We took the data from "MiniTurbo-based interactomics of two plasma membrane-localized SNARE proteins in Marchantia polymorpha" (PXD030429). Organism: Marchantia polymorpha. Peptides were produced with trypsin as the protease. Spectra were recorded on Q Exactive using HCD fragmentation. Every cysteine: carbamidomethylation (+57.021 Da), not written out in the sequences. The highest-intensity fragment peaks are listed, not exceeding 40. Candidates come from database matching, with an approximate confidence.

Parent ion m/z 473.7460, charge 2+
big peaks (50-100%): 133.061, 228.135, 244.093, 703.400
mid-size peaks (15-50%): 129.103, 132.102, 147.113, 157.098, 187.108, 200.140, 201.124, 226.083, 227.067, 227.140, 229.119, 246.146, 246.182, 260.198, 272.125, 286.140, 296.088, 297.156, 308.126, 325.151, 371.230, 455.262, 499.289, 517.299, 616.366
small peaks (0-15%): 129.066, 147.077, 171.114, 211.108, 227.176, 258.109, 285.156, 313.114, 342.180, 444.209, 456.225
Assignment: DQSVEQLK, 98%
Modified residues: none
Error: +0.8 ppm
Share of listed intensity explained: 38%
Cleavages seen: 5 of 7
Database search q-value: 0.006
Protein: Kinesin motor domain-containing protein (AXG93_4413s1040, A0A176W369)
Residues: 580-587
Organism: Marchantia polymorpha
Precursor neutral mass: 945.477 Da
Residues the ladder does not order: D1-Q2, E5-Q6
Matched peaks: y1 (147.113), y2 (260.198), y4 (517.299), y5 (616.366), y6 (703.400), b2 (244.093), y1-H2O (129.103), y3-NH3 (371.230), y4-H2O (499.289), b2-H2O (226.083), b2-NH3 (227.067), b3-H2O (313.114), int(QSVE) (444.209)